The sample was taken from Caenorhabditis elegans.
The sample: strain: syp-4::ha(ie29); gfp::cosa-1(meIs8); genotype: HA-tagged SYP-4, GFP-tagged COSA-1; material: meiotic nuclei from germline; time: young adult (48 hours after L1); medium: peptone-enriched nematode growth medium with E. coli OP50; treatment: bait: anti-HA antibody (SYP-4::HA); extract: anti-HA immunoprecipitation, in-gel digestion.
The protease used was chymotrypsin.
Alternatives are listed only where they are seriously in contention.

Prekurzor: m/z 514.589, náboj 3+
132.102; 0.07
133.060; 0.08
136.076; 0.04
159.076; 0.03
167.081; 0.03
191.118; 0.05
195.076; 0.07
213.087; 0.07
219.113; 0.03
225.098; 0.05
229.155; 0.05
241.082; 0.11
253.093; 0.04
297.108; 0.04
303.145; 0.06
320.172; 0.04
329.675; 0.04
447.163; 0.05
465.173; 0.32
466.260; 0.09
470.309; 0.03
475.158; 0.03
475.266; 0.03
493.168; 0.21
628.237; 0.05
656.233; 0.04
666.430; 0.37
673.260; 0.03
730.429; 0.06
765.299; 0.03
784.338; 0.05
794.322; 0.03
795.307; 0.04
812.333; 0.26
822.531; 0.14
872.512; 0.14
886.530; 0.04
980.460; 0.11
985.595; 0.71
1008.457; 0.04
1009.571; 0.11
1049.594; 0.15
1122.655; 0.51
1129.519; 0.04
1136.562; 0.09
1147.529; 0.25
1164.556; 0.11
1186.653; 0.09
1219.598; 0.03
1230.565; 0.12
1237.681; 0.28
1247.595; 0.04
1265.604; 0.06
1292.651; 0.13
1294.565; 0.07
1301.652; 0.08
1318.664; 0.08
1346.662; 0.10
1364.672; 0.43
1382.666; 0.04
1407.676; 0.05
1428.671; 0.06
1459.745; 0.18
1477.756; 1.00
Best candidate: [-17.0265]-QEDHYRPVRM[+15.9949]VL (very strong, 99%)
Cleavages seen: 8 of 11; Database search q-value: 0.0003; Source protein: Cytochrome b-c1 complex subunit 1, mitochondrial (ucr-1, P98080); Location: 210-221; Stretches of unproven order: Q1-E2, P7-V8, M10-V11
Fragment matches:
mz,ion
132.102,y1
730.429,y6
886.530,y7
1049.594,y8
1186.653,y9
241.082,b2
493.168,b4
656.233,b5
812.333,b6
1008.457,b8
1164.556,b9
470.309,y4-CH4SO
666.430,y6-CH4SO
822.531,y7-CH4SO
985.595,y8-CH4SO
1122.655,y9-CH4SO
1237.681,y10-CH4SO
475.158,b4-H2O
794.322,b6-H2O
795.307,b6-NH3
1147.529,b9-NH3
1247.595,b10-CH4SO
1294.565,b10-NH3
1346.662,b11-CH4SO
213.087,a2
465.173,a4
628.237,a5
784.338,a6
980.460,a8
1136.562,a9
136.076,Y immonium